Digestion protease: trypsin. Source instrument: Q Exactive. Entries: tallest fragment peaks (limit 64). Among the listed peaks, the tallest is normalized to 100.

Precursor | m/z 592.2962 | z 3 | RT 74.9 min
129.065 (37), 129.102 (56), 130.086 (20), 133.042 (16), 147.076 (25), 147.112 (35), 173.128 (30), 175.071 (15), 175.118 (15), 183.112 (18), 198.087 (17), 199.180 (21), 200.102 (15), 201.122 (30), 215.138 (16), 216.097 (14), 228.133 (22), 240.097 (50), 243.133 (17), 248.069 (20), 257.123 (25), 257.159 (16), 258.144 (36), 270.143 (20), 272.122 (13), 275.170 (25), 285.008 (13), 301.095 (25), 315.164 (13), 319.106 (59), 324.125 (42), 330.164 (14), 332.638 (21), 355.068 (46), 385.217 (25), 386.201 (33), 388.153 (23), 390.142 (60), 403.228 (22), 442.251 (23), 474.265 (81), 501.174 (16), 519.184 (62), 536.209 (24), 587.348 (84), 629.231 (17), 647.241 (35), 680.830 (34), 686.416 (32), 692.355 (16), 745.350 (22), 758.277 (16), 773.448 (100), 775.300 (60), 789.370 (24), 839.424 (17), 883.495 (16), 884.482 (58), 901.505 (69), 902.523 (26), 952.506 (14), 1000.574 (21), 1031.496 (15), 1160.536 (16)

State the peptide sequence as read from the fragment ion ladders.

With m/z 592.2962 and charge 3+, the precursor has a neutral mass of 1773.867 Da.

Start at 19.018 (water plus a proton) and follow the y series from the C-terminus:
y1 147.112: +128.094 = K
y2 275.170: +128.058 = Q
y3 403.228: +128.058 = Q
y4 474.265: +71.037 = A
y5 587.348: +113.083 = L/I
y6 686.416: +99.068 = V
y7 773.448: +87.032 = S
y8 901.505: +128.057 = Q
y9 1000.574: +99.069 = V
The last y ion falls 774.30 short of MH+, which corresponds to residues left unassigned

Take a proton (1.007) as the start and read the b series from the N-terminus:
b2 248.069: +247.062 = perhaps C(+57.02) + S (order unknown)
b3 319.106: +71.037 = A
b4 390.142: +71.036 = A
b5 519.184: +129.042 = E
b6 647.241: +128.057 = Q
b7 775.300: +128.059 = Q

The steps fix [gap 247.062]AAEQQVQSVLAQQK, where a mass stands for residues that they leave open. Read L as L or I.

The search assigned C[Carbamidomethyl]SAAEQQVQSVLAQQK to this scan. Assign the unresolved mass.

C[Carbamidomethyl]S weighs 247.063, for the gap of 247.062.
The peptide's calculated mass is 1773.868 Da.

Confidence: very strong, 99%
Explained peaks: 129.102: y1-18, 130.086: y1-17, 133.042: a1, 147.112: y1, 198.087: internal QS-18, 200.102: internal AQ, 216.097: internal QS, 228.133: internal QV, 248.069: b2, 257.123: internal QQ, 257.159: y2-18, 258.144: y2-17, 272.122: internal AAE, 275.170: y2, 301.095: b3-18, 315.164: internal VQS, 319.106: b3, 385.217: y3-18, 386.201: y3-17, 390.142: b4, 403.228: y3, 442.251: y8-18^2, 474.265: y4, 501.174: b5-18, 519.184: b5, 587.348: y5, 629.231: b6-18, 647.241: b6, 686.416: y6, 758.277: b7-17, 773.448: y7, 775.300: b7, 883.495: y8-18, 884.482: y8-17, 901.505: y8, 1000.574: y9